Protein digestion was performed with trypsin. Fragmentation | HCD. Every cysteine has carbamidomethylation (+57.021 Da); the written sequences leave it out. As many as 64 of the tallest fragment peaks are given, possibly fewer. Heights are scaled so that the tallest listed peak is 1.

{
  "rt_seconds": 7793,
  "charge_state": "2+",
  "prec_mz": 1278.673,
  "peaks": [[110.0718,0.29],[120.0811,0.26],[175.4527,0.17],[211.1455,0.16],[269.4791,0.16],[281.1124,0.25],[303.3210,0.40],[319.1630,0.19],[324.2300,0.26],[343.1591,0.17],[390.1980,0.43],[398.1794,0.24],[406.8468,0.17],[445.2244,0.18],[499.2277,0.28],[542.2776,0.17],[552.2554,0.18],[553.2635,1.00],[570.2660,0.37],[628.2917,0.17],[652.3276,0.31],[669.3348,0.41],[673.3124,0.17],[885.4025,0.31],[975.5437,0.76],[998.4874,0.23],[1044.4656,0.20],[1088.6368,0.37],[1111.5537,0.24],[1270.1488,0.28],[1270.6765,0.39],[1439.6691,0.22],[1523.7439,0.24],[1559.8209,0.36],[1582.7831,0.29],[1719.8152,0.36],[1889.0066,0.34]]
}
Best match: PYHTAVTDLLNQDLPILVYAGDK (confidence 0.99)
Elemental formula: C117H182N28O36
Matched intensity: 55%
Cleavages seen: 12 of 22
Residues the ladder does not order: P1-H3, T7-D8, L10-D13, P15-L17, G21-K23
Assigned peaks: H immonium at 110.0718; int(LP) at 211.1455; y3 at 319.1630; int(LPI) at 324.2300; y4 at 390.1980; b3 at 398.1794; b4 at 499.2277; b5-H2O at 552.2554; y5 at 553.2635; b5 at 570.2660; y6 at 652.3276; b6 at 669.3348; b8 at 885.4025; y9 at 975.5437; b9 at 998.4874; y10 at 1088.6368; prec-NH3 2+ at 1270.1488